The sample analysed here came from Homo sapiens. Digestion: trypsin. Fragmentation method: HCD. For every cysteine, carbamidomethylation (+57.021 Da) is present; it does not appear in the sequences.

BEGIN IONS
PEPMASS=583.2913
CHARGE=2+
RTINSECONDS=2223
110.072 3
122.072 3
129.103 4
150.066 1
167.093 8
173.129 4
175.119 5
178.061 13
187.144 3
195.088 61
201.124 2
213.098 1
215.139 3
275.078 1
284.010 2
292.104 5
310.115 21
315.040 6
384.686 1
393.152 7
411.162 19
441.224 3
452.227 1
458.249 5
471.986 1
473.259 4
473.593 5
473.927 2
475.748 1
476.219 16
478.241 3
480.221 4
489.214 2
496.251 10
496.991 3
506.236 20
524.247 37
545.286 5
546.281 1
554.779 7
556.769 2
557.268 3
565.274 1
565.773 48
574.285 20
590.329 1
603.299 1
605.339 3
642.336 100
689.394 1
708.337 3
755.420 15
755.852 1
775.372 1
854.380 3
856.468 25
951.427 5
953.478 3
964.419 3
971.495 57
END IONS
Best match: GHN[Deamidated]TLPSPWR (prob. 99%)
Molecular formula: C52H76N16O15
Cleavages seen: 8 of 9
From protein: Glutamine--tRNA ligase (QARS1, P47897)
Residues: 367-376
Species: Homo sapiens
Observed mass: 1164.568 Da
What each peak is:
imm H: 110.072
a2: 167.093
y1: 175.119
int TL-CO: 187.144
b2: 195.088
int TL: 215.139
b3-H2O: 292.104
b3: 310.115
b4-H2O: 393.152
b4: 411.162
y3-NH3: 441.224
y3: 458.249
a5: 496.251
b5-H2O: 506.236
b5: 524.247
y4: 545.286
y9++: 554.779
prec-H2O++: 574.285
y5: 642.336
b7: 708.337
y6: 755.420
y7: 856.468
y8-H2O: 953.478
y8: 971.495